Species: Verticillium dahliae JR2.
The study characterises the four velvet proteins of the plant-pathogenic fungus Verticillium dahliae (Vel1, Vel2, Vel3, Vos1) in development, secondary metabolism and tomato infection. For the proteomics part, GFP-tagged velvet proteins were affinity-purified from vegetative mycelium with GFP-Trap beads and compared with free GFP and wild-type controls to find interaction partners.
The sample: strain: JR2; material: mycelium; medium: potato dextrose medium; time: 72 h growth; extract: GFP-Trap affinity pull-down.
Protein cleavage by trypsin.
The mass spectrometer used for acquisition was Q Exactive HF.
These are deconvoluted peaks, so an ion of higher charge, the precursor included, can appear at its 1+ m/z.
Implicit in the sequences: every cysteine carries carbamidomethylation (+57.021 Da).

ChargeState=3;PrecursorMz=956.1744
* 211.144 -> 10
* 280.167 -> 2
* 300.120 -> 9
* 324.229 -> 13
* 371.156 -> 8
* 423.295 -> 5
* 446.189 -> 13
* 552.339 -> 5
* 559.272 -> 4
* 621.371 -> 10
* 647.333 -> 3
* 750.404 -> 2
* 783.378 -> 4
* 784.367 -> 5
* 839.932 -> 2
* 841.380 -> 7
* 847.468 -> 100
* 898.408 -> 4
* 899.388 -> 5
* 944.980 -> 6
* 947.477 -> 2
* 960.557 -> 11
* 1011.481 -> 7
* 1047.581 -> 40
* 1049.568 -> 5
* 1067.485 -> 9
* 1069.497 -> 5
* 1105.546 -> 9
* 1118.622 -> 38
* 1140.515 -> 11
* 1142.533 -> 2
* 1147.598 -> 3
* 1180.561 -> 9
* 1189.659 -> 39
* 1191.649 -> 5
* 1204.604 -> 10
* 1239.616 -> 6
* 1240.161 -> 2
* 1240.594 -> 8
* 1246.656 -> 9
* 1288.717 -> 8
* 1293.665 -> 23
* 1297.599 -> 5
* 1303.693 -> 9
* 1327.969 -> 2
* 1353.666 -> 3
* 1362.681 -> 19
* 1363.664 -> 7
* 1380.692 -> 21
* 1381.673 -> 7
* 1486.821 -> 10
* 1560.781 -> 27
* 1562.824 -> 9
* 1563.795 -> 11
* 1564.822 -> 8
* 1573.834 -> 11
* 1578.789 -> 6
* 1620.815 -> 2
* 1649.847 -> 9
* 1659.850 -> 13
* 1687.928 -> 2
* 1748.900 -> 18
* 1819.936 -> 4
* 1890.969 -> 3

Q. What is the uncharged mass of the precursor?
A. M = (m/z − 1.00728) × 3 = 2865.501 Da.

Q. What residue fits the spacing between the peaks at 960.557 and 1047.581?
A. They sit 87.024 apart, and that matches serine (S) (residue mass 87.032).

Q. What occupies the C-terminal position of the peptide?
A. Arginine (R).

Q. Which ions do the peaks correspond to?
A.
int LP: 211.144
b3-H2O: 300.120
b4-H2O: 371.156
b5: 446.189
b6: 559.272
y5: 621.371
b12²⁺: 647.333
y6: 750.404
y7: 847.468
b19-H2O²⁺: 944.980
y8: 960.557
y9: 1047.581
b10: 1067.485
y10: 1118.622
b11: 1180.561
y11: 1189.659
y12: 1288.717
b12: 1293.665
b13-H2O: 1362.681
b13: 1380.692
y14: 1486.821
b15-H2O: 1560.781
b15: 1578.789
b16-H2O: 1659.850
b17: 1748.900
b18: 1819.936

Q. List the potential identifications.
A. [+42.0106]-SSTAGLFSHHLLSPTVAASLPEGYILR
How sure: near certain, 99%

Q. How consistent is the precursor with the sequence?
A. That is an error of -0.4 ppm, since the calculated m/z is 956.1748.

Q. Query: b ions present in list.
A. b5, b6, b10, b11, b12, b13, b15, b17 and b18.